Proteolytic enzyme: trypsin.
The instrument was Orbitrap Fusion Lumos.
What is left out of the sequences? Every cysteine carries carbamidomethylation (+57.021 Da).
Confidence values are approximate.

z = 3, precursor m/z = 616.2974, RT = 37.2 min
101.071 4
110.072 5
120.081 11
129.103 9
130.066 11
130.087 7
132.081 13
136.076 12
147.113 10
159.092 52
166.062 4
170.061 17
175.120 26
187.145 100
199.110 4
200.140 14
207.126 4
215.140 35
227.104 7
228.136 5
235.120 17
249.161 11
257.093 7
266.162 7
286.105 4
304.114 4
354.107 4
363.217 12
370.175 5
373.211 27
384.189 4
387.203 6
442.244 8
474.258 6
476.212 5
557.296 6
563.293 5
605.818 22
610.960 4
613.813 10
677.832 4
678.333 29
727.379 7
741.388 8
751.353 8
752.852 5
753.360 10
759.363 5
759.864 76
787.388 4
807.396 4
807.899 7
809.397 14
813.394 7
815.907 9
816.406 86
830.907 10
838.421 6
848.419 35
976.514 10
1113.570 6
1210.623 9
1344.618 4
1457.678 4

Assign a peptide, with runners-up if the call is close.
* WSDTFPHKPNYTPEK (0.99)

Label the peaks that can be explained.
y(1) at 147.113 | y(3) at 373.211 | y(4) at 474.258 | y(7) at 848.419 | y(8) at 976.514 | y(9) at 1113.570 | y(9)^2 at 557.296 | y(10) at 1210.623 | y(10)^2 at 605.818 | y(13)^2 at 787.388 | y(14)^2 at 830.907 | y(1)-H2O at 129.103 | y(1)-NH3 at 130.087 | int. SDT-H2O at 286.105 | int. SDT at 304.114 | int. PHK at 363.217 | imm H at 110.072 | imm F at 120.081 | imm Y at 136.076 | imm W at 159.092

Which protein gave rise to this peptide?
Plasminogen (PLG, A0A6J2DWR4), residues 127 to 141.

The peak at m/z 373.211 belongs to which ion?
m/z 373.211 is y(3): the last 3 residues (PEK), charge 1+.

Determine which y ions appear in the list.
y1, y3, y4, y7, y8, y9, y10, y13 and y14.

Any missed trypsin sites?
None.